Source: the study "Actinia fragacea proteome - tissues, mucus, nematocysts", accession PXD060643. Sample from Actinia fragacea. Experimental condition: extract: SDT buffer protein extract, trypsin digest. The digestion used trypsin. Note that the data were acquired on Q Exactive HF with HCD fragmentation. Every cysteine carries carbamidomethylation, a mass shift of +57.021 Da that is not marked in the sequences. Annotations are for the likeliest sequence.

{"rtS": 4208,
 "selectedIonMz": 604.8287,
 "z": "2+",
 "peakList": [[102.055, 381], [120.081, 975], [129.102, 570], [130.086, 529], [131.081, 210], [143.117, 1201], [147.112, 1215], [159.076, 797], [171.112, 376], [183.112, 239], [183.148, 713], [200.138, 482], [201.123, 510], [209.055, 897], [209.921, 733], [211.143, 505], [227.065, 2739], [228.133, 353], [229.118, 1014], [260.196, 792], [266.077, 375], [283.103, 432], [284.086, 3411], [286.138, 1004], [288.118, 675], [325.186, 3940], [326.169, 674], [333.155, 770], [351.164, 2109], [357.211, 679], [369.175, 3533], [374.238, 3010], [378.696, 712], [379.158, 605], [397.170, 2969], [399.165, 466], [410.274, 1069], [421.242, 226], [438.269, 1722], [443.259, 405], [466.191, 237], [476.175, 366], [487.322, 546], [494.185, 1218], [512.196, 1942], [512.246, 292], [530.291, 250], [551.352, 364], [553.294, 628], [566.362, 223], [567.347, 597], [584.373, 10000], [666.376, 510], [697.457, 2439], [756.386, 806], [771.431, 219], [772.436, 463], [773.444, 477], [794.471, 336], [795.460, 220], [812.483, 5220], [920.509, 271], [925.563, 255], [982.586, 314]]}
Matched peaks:
- 102.055: a1+
- 129.102: y1-H2O+
- 130.086: y1-NH3+
- 143.117: int GI-CO
- 147.112: y1+
- 171.112: int GI
- 183.148: int LP-CO
- 200.138: int IN-CO
- 201.123: int ID-CO
- 209.055: b2-H2O+
- 211.143: int LP
- 227.065: b2+
- 228.133: int IN
- 229.118: int ID
- 260.196: y2+
- 266.077: b3-H2O+
- 284.086: b3+
- 286.138: int GID
- 325.186: int PIN
- 326.169: int DLP
- 357.211: y3-NH3+
- 369.175: a4+
- 374.238: y3+
- 379.158: b4-H2O+
- 397.170: b4+
- 438.269: int LPIN
- 487.322: y4+
- 494.185: b5-H2O+
- 512.196: b5+
- 567.347: y5-NH3+
- 584.373: y5+
- 697.457: y6+
- 794.471: y7-H2O+
- 795.460: y7-NH3+
- 812.483: y7+
- 925.563: y8+
- 982.586: y9+
Sequence: EN(-nh3)GIDLPINIK (0.75)
Observed mass: 1207.643 Da